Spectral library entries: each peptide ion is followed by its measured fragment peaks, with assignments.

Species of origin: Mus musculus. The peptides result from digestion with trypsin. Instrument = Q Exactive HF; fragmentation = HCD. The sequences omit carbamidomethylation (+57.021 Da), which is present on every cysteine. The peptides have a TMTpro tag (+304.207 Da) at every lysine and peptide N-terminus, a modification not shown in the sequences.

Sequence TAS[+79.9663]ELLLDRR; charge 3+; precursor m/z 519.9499
> 136.590, 97
> 157.108, 69 = y1-H2O
> 158.092, 88 = y1-NH3
> 159.076, 70
> 166.114, 1000 = y2^2+
> 175.119, 914 = y1
> 199.180, 99
> 230.170, 102
> 271.187, 112
> 305.214, 106 = intact tag
> 313.209, 189 = y2-H2O
> 314.193, 299 = y2-NH3
> 323.225, 81
> 324.187, 278
> 331.220, 435 = y2
> 336.711, 62 = y5^2+
> 338.185, 70
> 393.253, 203 = y6^2+
> 406.262, 182 = b1
> 429.220, 114 = y3-NH3
> 487.290, 358 = prec-H3PO4^3+
> 494.326, 89
> 499.299, 79
> 541.321, 67 = y4-H2O
> 542.304, 197 = y4-NH3
> 546.321, 123 = b3-H3PO4
> 641.853, 62
> 644.364, 60
> 647.369, 75
> 649.863, 60
> 650.363, 122
> 652.376, 84
> 652.872, 101
> 653.373, 109
> 655.389, 148 = y5-NH3
> 675.363, 409 = b4-H3PO4
> 788.446, 270 = b5-H3PO4
> 994.567, 59
> 1037.576, 73
> 1129.640, 72 = b8-H3PO4
P(correct): 98%

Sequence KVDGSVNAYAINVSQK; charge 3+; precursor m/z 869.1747
> 120.081, 113
> 136.076, 93 = immonium Y
> 175.119, 70
> 186.124, 62
> 230.170, 255
> 233.181, 127
> 305.214, 301 = intact tag
> 323.225, 65
> 349.150, 60 = internal-NAY
> 369.262, 65 = b1^2+
> 388.288, 253
> 390.304, 69
> 418.298, 169
> 451.320, 665 = y1
> 475.807, 77
> 476.310, 598 = b3^2+
> 489.336, 148
> 504.820, 73 = b4^2+
> 534.339, 92
> 548.337, 280 = b5^2+
> 562.352, 119 = y2-NH3
> 579.379, 173 = y2
> 583.873, 113
> 597.870, 206 = b6^2+
> 654.391, 101
> 654.892, 898 = b7^2+
> 666.411, 701 = y3
> 676.414, 140
> 689.909, 102
> 690.411, 1000 = b8^2+
> 737.517, 99 = b1
> 749.432, 60
> 757.945, 261
> 765.479, 174 = y4
> 771.943, 401 = b9^2+
> 778.409, 66
> 807.461, 302 = b10^2+
> 879.522, 224 = y5
> 951.613, 123 = b3
> 992.605, 75 = y6
P(correct): 99%